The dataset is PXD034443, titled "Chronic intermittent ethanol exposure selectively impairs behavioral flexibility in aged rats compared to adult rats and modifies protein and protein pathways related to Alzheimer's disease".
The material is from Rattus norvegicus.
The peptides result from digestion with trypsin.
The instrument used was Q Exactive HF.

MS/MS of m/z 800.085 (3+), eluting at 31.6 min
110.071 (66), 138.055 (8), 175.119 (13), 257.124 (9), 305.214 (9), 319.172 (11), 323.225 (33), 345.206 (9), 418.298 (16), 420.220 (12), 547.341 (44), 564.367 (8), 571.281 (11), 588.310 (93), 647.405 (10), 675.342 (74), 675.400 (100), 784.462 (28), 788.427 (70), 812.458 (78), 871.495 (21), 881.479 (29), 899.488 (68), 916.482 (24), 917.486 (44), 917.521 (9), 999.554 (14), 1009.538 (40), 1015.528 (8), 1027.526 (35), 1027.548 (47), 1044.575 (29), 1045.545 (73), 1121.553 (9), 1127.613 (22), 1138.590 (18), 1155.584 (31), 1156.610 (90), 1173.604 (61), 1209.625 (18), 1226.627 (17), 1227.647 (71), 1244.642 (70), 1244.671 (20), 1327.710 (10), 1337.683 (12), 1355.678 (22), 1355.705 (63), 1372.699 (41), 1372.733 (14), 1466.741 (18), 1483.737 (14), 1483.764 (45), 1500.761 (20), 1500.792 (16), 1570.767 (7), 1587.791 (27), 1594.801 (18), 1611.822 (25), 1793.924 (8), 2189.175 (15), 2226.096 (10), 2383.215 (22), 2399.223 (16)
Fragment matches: 175.119: y1; 319.172: y3; 420.220: y4; 588.310: y6; 675.342: y7; 788.427: y8; 916.482: y9; 418.298: b1; 547.341: b2; 675.400: b3; 812.458: b4; 899.488: b5; 1027.548: b6; 571.281: y6-NH3; 1027.526: y10-NH3; 1155.584: y11-NH3; 881.479: b5-H2O; 1009.538: b6-H2O; 1138.590: b7-NH3; 1209.625: b8-NH3; 1337.683: b9-NH3; 1793.924: b13-NH3; 647.405: a3; 784.462: a4; 871.495: a5; 999.554: a6; 257.124: QQ internal; 110.071: imm H; 305.214: intact tag
What it could be:
1. [+304.2071]-LEQHSQQAQQQLSPATSGR (very high, 99%)
Modifications: a TMTpro tag on the N-terminus; Intensity explained: 51%; Backbone bonds with an ion: 13 of 18